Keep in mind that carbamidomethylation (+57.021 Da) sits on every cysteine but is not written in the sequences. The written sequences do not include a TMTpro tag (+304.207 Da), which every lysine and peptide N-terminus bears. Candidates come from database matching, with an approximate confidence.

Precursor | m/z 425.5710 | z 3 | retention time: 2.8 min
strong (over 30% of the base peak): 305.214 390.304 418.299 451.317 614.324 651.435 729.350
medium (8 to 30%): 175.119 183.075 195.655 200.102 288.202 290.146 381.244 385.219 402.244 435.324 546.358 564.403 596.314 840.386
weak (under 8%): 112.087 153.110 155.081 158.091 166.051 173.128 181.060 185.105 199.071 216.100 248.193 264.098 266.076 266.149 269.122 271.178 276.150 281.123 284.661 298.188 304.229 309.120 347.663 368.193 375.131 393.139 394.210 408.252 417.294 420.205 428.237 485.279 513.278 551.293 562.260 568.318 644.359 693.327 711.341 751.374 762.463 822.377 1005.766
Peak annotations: 175.119 -> y1; 288.202 -> y2; 402.244 -> y3; 485.279 -> y4; 614.324 -> y5; 729.350 -> y6; 418.299 -> b1; 546.358 -> b2; 158.091 -> y1-NH3; 271.178 -> y2-NH3; 385.219 -> y3-NH3; 596.314 -> y5-H2O; 711.341 -> y6-H2O; 840.386 -> y7-NH3; 420.205 -> y7-H2O 2+; 644.359 -> b3-NH3; 390.304 -> a1; 112.087 -> imm. R-NH3; 305.214 -> whole tag
Best candidate: LQDET[Dehydrated]NLR
Match probability: 75%
Other contenders: LQDE[Dehydrated]TNLR (confidence 15%)

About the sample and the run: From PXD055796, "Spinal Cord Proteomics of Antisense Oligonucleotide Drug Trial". Taxon: Homo sapiens. Sample details: run type: fraction series; material: spinal cord tissue; extract: high-pH reversed-phase peptide fraction; fraction: 56. Digested with trypsin. Measured on Orbitrap Astral (HCD).